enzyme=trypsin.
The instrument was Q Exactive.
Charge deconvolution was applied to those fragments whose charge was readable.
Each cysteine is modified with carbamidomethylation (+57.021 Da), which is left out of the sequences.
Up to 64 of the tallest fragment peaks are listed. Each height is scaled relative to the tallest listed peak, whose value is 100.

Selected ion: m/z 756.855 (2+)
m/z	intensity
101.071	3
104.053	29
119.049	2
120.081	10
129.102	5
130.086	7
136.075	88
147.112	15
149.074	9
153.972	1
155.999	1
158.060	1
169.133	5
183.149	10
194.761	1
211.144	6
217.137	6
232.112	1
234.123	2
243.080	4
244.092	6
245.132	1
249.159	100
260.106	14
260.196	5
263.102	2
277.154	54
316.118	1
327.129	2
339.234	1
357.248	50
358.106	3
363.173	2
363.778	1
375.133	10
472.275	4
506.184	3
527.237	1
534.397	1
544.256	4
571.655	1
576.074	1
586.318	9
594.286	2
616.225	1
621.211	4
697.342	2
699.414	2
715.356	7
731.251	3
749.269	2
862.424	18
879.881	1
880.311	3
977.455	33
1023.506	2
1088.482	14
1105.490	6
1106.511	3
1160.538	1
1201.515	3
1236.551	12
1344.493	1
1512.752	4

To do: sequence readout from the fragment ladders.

The precursor appears at m/z 756.855 with charge 2+; its neutral mass is 1511.695 Da.

y series | from C-terminus | start H2O + H+ (19.018):
y1 147.112: +128.094 = K
y2 260.196: +113.084 = L/I
y3 357.248: +97.052 = P
y4 472.275: +115.027 = D
y5 586.318: +114.043 = N
y6 715.356: +129.038 = E
y7 862.424: +147.068 = F
y8 977.455: +115.031 = D
y10 1236.551: +259.096 = a gap that could be C(+57.02) + V, or M + Q
From the final y ion to the full peptide (MH+): 276.15 = a gap that could be L/I + Y

Combined: (276.15 Da)(259.096 Da)DFENDPLK. These steps give only the mass of each gap. L stands for leucine or isoleucine, which have the same mass.

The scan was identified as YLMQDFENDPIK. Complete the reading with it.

The gap of 276.15 is YL, calculated 276.147.
The gap of 259.096 is MQ, calculated 259.099.
Whole peptide: calculated 1511.697 Da, measured 1511.695.

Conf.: high
Annotated peaks: 101.07 -> imm(Q) | 104.05 -> imm(M) | 120.08 -> imm(F) | 129.10 -> y1-H2O | 130.09 -> y1-NH3 | 136.08 -> imm(Y) | 147.11 -> y1 | 183.15 -> PI-CO internal | 211.14 -> PI internal | 217.14 -> LM-CO internal | 232.11 -> MQ-CO internal | 244.09 -> QD internal | 245.13 -> LM internal | 249.16 -> a2 | 260.11 -> MQ internal | 260.20 -> y2 | 263.10 -> DF internal | 277.15 -> b2 | 327.13 -> NDP internal | 357.25 -> y3 | 375.13 -> MQD internal | 472.28 -> y4 | 506.18 -> DFEN internal | 544.26 -> y9-H2O++ | 586.32 -> y5 | 697.34 -> y6-H2O | 715.36 -> y6 | 862.42 -> y7 | 977.46 -> y8 | 1088.48 -> y9-NH3 | 1236.55 -> y10